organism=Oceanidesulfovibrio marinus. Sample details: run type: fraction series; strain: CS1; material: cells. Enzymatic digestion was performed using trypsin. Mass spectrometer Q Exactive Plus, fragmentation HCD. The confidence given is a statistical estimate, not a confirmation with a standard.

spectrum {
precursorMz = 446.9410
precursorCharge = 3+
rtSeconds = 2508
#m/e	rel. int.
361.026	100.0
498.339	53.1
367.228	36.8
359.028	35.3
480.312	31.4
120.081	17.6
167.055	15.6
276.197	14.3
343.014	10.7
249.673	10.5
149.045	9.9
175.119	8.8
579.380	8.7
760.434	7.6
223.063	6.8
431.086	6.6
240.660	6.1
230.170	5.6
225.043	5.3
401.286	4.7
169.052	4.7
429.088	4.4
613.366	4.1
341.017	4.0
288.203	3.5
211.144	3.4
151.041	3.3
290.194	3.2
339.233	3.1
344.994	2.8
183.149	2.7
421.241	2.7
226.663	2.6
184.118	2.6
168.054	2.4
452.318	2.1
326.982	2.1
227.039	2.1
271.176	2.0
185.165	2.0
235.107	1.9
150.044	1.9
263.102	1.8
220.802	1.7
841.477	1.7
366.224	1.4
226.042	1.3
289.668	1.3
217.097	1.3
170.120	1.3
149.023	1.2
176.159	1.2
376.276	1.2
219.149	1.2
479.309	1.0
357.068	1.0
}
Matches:
1. (tmt)-HLVFDPLIR, 99%
Mods: a TMT 6/10/11-plex tag on the N-terminus | Elemental formula: C61[13C]4H104N15[15N]O14 | Precursor error: -0.8 ppm | Protein match: ABC transporter substrate-binding protein (DQK91_19555, A0A6P1ZEQ2) | Protein positions: 51-59 | Neutral mass: 1337.801 Da
Marked peaks:
120.081,imm(F)
175.119,y1
183.149,internal PL-CO
184.118,b1++
211.144,internal PL
230.170,cleaved tag
235.107,internal FD-CO
240.660,b2++
249.673,y4++
263.102,internal FD
271.176,y2-NH3
288.203,y2
290.194,b3++
339.233,a1
367.228,b1
401.286,y3
421.241,b5++
452.318,a2
480.312,b2
498.339,y4
579.380,b3
613.366,y5
760.434,y6
841.477,b5